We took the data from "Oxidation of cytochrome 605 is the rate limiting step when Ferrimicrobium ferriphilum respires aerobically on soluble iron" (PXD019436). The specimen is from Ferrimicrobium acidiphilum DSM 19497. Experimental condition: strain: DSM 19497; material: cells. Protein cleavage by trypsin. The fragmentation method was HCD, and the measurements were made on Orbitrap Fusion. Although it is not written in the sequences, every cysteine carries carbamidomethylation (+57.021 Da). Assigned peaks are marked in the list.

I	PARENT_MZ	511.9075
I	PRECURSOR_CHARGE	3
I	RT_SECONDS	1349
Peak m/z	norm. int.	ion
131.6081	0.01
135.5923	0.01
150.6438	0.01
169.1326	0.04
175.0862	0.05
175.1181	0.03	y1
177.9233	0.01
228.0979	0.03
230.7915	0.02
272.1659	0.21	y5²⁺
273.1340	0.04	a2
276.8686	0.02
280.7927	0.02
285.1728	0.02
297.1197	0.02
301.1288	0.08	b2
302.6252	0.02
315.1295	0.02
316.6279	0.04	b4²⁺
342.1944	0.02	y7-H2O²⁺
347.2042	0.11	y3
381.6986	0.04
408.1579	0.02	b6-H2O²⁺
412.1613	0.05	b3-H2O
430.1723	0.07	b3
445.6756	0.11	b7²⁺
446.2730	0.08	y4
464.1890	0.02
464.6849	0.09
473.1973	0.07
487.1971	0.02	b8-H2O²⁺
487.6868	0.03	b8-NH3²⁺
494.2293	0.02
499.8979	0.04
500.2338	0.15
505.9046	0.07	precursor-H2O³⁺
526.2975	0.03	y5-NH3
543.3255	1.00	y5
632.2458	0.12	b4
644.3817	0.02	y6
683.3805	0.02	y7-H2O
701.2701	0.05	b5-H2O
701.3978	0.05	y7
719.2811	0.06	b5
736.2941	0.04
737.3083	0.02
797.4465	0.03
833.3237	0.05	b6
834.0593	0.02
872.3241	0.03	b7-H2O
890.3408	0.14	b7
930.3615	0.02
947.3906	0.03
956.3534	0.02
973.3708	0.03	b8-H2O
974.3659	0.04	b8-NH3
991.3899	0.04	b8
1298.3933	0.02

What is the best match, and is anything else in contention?
HYEW[Oxidation]SNGTPVTAR
Match confidence: highly likely

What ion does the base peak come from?
m/z 543.3255, ion y5, the last 5 residues (PVTAR), charge 1+.

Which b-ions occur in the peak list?
b2, b3, b4, b5, b6, b7 and b8.

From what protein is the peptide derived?
Bacterial extracellular solute-binding protein (FEAC_09250, A0A0D8FVB3), residues 118 to 130 (shared; other genes: 1).

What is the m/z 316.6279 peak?
Identity of m/z 316.6279: b4²⁺ - the first 4 residues (HYEW), charge 2+.